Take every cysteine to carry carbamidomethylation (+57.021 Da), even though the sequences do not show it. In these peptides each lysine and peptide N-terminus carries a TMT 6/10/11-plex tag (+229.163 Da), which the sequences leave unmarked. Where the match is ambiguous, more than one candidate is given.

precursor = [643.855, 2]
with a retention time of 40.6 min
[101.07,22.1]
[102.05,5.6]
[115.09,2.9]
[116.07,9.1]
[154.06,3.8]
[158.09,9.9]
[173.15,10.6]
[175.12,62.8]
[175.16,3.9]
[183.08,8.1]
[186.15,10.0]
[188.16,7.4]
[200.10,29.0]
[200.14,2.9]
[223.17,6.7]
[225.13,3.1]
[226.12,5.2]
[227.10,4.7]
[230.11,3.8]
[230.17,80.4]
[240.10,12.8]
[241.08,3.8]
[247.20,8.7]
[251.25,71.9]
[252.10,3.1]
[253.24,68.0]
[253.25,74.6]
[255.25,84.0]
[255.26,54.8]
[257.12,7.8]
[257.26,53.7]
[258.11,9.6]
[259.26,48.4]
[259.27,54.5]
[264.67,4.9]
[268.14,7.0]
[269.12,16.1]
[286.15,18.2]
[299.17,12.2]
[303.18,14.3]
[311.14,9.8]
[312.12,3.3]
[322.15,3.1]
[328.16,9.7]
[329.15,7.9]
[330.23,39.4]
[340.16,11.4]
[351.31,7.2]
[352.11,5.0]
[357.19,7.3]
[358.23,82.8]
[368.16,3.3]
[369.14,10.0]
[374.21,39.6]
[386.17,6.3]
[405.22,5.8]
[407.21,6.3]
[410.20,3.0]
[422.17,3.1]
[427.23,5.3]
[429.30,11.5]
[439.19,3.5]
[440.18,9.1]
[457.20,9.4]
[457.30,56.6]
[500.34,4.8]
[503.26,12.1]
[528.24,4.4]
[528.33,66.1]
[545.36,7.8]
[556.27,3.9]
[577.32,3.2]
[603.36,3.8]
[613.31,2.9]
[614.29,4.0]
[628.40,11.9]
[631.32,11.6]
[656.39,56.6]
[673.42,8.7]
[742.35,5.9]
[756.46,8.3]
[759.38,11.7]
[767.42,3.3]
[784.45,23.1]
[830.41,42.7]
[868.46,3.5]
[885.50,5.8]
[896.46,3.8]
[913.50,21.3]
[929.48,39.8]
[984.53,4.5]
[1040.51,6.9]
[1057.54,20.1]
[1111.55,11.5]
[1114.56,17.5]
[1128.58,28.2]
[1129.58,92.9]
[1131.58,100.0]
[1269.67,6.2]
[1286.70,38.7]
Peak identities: 358.23 b1, 230.17 cleaved tag, 528.33 b3, 175.12 y1, 457.30 b2, 656.39 b4, 830.41 y7, 929.48 y8, 374.21 y3, 330.23 a1, 1286.70 prec, 784.45 b5, 101.07 immonium Q, 913.50 b6, 286.15 y2-NH3, 303.18 y2, 299.17 int(VAQ), 503.26 y4, 628.40 a4, 759.38 y6, 631.32 y5, 429.30 a2, 158.09 y1-NH3, 311.14 int(QEA-H2O), 328.16 int(AQQ), 457.20 int(AQQE), 756.46 a5, 329.15 int(QEA), 357.19 y3-NH3, 386.17 int(QQE), 742.35 y6-NH3, 885.50 a6, 102.05 immonium E, 427.23 int(VAQQ), 500.34 a3, 984.53 b7, 614.29 y5-NH3, 896.46 b6-NH3, 767.42 b5-NH3, 368.16 int(QQE-H2O), 613.31 y5-H2O
Candidate peptides: {"QVAQQEAQR": "99%"}
Modified residues: only the fixed ones
Calculated mass: 1285.6942 Da
Share of listed intensity explained: 45%
Protein match: Prohibitin (MGAL_10B003470, A0A8B6BJW5)
Protein's organism: Mytilus galloprovincialis
Precursor neutral mass: 1285.695 Da

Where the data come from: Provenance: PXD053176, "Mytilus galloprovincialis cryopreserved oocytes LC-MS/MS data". The biological source of the sample is Mytilus galloprovincialis. Sample details: material: oocytes; multiplexed conditions: seawater control, DMSO 1.5 M, ethylene glycol 1.5 M, each cryoprotectant with flash freezing or monitored slow freezing; fraction: 2. Proteins were digested with trypsin. The mass spectrometer was LTQ Orbitrap Elite.